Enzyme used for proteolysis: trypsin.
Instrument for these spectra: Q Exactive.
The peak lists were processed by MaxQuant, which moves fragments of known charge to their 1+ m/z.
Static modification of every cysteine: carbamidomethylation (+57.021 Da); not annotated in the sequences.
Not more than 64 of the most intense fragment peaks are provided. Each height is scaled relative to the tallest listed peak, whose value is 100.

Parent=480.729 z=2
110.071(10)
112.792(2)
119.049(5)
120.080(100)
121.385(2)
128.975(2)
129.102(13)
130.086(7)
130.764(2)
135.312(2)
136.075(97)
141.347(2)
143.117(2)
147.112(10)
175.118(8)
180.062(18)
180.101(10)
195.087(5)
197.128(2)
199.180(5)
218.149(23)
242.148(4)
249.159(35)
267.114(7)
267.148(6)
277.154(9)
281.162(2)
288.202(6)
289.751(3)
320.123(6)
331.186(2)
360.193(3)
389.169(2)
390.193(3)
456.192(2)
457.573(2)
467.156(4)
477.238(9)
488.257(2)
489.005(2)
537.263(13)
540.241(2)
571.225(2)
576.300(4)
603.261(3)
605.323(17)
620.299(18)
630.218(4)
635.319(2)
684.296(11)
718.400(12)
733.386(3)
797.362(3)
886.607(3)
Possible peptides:
- YLM(+15.99)FGDAK (prob. 98%)
PTMs: oxidation on M3; Theoretical neutral mass: 959.4423 Da; Explained intensity: 67%; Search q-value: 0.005
Assigned peaks: 147.112 = y1; 218.149 = y2; 390.193 = y4; 537.263 = y5; 684.296 = y6; 277.154 = b2; 129.102 = y1-H2O; 130.086 = y1-NH3; 620.299 = y6-CH4SO; 733.386 = y7-CH4SO; 360.193 = b3-CH4SO; 249.159 = a2; 320.123 = internal FGD; 467.156 = internal M(+15.99)FGD; 120.080 = imm. F; 136.075 = imm. Y